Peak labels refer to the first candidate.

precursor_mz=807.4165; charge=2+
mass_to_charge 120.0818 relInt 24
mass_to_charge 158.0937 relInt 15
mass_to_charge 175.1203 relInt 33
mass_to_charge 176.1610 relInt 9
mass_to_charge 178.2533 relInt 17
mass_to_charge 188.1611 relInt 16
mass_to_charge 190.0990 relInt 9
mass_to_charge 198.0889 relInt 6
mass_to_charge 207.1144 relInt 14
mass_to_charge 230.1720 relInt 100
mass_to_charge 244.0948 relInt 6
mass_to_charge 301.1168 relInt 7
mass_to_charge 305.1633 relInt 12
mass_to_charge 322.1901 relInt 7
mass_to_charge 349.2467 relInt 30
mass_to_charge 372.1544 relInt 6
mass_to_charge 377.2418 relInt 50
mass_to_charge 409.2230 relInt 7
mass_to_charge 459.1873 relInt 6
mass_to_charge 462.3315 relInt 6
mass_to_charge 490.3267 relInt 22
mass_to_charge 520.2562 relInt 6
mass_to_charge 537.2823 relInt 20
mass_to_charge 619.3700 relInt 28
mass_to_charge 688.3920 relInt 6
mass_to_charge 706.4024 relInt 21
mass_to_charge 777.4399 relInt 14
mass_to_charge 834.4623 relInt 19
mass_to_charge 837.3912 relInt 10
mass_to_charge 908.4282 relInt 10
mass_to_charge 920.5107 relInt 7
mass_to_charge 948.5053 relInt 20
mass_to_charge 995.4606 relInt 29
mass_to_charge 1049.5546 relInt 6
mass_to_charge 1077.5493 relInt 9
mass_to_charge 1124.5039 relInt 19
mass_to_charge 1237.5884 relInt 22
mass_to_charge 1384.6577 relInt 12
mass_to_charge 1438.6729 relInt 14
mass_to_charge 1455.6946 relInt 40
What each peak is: {"y1": 175.1203, "y2": 322.1901, "y3": 409.2230, "y4": 537.2823, "y7": 837.3912, "y8": 908.4282, "y9": 995.4606, "y10": 1124.5039, "y11": 1237.5884, "b1": 377.2418, "b2": 490.3267, "b3": 619.3700, "b4": 706.4024, "b5": 777.4399, "b6": 834.4623, "b7": 948.5053, "b8": 1077.5493, "y1-NH3": 158.0937, "y2-NH3": 305.1633, "y4-NH3": 520.2562, "b4-H2O": 688.3920, "a1": 349.2467, "a2": 462.3315, "a7": 920.5107, "a8": 1049.5546, "internal NE": 244.0948, "internal GNE": 301.1168, "internal NEQ": 372.1544, "internal NEQS": 459.1873, "F immonium": 120.0818, "whole tag": 230.1720}
Top hit: (tmt)-FLESAGNEQSFR
Certainty: 0.99
Formula: C68[13C]4H109N18[15N]O23 | Precursor error: +8.4 ppm | Protein match: Trigger factor domain protein (Dhaf_0724, B8FW02) | Residues: 272-283

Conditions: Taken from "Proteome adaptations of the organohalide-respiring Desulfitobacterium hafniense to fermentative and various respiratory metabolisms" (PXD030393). Sample species: Desulfitobacterium hafniense DCB-2. The sample: strain: DCB-2; material: cells; extract: OFF-Gel peptide fraction; fraction: 02. Proteolytic enzyme: trypsin. Recorded with HCD fragmentation (instrument: Orbitrap Fusion Lumos).